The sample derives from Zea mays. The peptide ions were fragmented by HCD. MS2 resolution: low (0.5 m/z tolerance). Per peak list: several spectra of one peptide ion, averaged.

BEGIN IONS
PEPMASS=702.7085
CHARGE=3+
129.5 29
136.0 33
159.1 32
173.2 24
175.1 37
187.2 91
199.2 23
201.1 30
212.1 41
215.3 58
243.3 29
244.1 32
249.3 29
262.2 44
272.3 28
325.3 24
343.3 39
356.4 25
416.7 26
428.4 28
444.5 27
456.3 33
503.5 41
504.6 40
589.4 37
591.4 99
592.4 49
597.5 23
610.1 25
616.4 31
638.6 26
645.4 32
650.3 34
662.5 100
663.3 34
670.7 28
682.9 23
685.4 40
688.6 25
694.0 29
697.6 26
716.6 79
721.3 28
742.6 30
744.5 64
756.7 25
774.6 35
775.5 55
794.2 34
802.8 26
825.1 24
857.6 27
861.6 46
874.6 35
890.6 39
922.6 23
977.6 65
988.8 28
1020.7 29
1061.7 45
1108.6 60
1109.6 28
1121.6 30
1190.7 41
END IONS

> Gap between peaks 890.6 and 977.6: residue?
The peaks are 87.0 apart, matching serine (S) with residue mass 87.0.

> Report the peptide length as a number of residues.
The peptide is 20 residues long.

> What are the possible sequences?
ASALLTVQTLMSDLASLESR (very strong)

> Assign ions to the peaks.
159.1 is b2; 175.1 is y1; 212.1 is b3-H2O; 262.2 is y2; 325.3 is b4-H2O; 343.3 is b4; 428.4 is a5; 456.3 is b5; 591.4 is y5; 592.4 is y5 M+1; 662.5 is y6; 663.3 is y6 M+1; 775.5 is y7; 857.6 is a9; 890.6 is y8; 977.6 is y9; 1108.6 is y10; 1109.6 is y10 M+1

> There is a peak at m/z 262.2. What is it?
m/z 262.2, ion y2, the last 2 residues (SR), charge 1+.